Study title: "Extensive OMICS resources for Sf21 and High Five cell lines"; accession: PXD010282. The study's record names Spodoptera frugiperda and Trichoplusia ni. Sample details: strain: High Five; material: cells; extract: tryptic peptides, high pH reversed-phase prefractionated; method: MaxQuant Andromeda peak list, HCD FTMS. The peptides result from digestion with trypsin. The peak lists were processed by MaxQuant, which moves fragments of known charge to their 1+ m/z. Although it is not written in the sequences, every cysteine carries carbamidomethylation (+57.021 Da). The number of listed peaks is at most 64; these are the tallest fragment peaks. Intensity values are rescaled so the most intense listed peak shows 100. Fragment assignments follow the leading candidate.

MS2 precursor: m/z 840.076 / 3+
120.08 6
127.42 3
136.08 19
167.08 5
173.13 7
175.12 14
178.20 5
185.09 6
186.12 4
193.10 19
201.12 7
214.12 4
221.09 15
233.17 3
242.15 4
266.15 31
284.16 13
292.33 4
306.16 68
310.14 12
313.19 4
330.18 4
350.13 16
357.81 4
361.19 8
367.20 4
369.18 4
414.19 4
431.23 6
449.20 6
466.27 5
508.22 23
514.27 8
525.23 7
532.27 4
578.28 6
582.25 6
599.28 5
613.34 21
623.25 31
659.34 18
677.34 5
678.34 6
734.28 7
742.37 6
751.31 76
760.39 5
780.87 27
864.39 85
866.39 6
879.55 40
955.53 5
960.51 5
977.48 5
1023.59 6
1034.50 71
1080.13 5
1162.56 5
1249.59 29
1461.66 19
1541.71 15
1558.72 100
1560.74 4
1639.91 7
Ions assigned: 175.12 is y1 +R; 306.16 is y2 +M; 508.22 is y4 +SD; 623.25 is y5 +D; 751.31 is y6 +Q; 864.39 is y7 +L; 977.48 is y8 +L; 1034.50 is y9 +G; 1162.56 is y10 +Q; 1249.59 is y11 +S; 1461.66 is y13 +PD; 1558.72 is y14 +P; 201.12 is b2 +VT; 960.51 is b9; 734.28 is y6-NH3; 1541.71 is y14-NH3; 367.20 is b4-H2O; 466.27 is b5-H2O; 613.34 is b6-H2O; 173.13 is a2; 167.08 is int(PS-H2O); 185.09 is int(PS); 242.15 is int(LQ); 266.15 is int(PSV-H2O); 284.16 is int(PSV); 310.14 is int(PPD); 431.23 is int(PSVF); 525.23 is int(PPDSQ); 582.25 is int(PPDSQG); 659.34 is int(PSVFLD); 120.08 is F immonium
Peptide call: VTPSVFLDTPPDSQGLLQDSDMR (prob. 99%)
Modifications: none
Cleavages seen: 13 of 22
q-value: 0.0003
From protein: Pre-mRNA cleavage complex 2 protein Pcf11 isoform X1 (LOC113502975, A0A7E5WIE8)
Location: 772-794
Organism: Trichoplusia ni
Measured neutral mass: 2517.206 Da
Residues the ladder does not order: V1-T2, P3-T9, P11-D12, S20-D21